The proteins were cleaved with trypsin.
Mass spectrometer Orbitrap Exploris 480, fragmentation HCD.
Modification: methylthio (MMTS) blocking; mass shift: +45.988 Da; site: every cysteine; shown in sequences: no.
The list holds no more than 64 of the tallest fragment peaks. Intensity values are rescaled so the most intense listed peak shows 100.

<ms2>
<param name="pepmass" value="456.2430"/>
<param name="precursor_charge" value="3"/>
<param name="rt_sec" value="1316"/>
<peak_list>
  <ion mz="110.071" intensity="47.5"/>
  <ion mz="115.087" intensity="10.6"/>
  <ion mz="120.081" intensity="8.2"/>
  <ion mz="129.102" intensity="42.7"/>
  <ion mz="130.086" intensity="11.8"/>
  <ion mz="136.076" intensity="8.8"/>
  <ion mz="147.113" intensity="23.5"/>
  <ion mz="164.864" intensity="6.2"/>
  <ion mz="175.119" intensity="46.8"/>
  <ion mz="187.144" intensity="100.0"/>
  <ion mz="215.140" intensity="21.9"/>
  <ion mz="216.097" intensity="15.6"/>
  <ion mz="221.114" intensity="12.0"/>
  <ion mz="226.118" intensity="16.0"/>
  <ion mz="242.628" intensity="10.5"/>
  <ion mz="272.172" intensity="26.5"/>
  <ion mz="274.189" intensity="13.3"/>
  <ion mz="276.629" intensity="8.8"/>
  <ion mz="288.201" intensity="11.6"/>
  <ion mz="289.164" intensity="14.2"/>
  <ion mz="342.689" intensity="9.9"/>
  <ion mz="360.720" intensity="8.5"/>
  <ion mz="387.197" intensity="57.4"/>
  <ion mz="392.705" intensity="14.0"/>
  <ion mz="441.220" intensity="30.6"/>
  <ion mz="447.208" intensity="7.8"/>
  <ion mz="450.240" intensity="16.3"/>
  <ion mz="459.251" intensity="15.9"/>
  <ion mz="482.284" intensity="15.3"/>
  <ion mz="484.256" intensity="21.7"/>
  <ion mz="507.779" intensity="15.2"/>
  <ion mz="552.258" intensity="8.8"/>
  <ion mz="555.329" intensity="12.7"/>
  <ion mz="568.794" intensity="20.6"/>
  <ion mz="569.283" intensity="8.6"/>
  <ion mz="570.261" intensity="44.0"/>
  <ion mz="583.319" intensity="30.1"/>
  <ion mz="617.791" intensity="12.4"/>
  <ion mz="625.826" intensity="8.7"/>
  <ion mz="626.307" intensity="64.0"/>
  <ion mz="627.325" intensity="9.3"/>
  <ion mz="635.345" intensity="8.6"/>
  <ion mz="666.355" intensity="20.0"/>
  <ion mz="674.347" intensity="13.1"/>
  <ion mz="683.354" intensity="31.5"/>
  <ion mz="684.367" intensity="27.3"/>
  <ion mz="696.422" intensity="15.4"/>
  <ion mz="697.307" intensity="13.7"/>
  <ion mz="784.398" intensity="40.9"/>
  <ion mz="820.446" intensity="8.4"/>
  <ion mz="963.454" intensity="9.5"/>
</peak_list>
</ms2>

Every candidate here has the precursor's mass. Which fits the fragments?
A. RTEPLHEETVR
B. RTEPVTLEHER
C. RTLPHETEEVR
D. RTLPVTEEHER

The answer is B, RTEPVTLEHER. Matched b and y ions: 5 for A, 13 for B, 2 for C and 4 for D.

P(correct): 99%
Annotated peaks: 187.144 is internal TL-CO; 387.197 is b3; 110.071 is imm. H; 175.119 is y1; 570.261 is y4; 784.398 is y6; 683.354 is y5; 441.220 is y3; 583.319 is b5; 684.367 is b6; 215.140 is internal TL; 484.256 is b4; 666.355 is b6-H2O; 450.240 is precursor-H2O+++; 392.705 is y6++; 555.329 is a5; 221.114 is y3++; 242.628 is b4++; 342.689 is b6++; 276.629 is y4-H2O++; 552.258 is y4-H2O